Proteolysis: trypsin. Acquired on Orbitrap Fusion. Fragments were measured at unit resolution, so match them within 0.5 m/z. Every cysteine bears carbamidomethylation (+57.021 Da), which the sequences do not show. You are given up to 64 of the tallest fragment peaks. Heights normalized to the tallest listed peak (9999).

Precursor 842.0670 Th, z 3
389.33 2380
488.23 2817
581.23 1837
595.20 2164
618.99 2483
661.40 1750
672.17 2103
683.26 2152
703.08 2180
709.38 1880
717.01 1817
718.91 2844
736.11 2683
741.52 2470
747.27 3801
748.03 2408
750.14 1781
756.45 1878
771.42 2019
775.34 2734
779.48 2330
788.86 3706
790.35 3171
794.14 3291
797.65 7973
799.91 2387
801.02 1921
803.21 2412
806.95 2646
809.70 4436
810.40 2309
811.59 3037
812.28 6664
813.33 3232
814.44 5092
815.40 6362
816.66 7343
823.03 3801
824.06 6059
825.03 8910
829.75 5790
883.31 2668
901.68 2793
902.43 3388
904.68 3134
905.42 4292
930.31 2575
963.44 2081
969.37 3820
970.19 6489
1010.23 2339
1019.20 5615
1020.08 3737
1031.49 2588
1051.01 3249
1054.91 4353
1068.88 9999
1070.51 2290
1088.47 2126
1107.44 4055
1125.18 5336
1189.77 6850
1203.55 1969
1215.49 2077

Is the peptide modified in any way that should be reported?
No.

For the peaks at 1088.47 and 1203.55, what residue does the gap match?
Gap: 115.08 | Match: aspartate (D) | Residue mass: 115.03

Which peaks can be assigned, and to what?
m/z 389.33: y3 +IEK
m/z 488.23: y4 +V
m/z 902.43: y7 +WEV
m/z 1031.49: y8 +E
m/z 1088.47: y9 +G
m/z 1203.55: y10 +D
m/z 709.38: y12 2+ +VD
m/z 1107.44: b10
m/z 661.40: b12 2+ +VD
m/z 718.91: b13 2+ +D
m/z 747.27: b14 2+ +G
m/z 812.28: b15 2+ +E
m/z 969.37: b17 2+ +WE
m/z 1019.20: b18 2+ +V
m/z 1068.88: b19 2+ +V
m/z 1125.18: b20 2+ +I
m/z 1189.77: b21 2+ +E
m/z 1070.51: y9-H2O

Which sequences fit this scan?
AQGHNVEIEEVDDGEWEVVIEK, almost certain, 99%

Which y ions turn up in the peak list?
y3, y4, y7, y8, y9, y10 and y12.

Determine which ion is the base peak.
Ion b19 2+ is the peak at m/z 1068.88: the first 19 residues (AQGHNVEIEEVDDGEWEVV), charge 2+.

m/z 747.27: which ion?
The peak at m/z 747.27 is the ion b14 2+, which here means the first 14 residues (AQGHNVEIEEVDDG), charge 2+.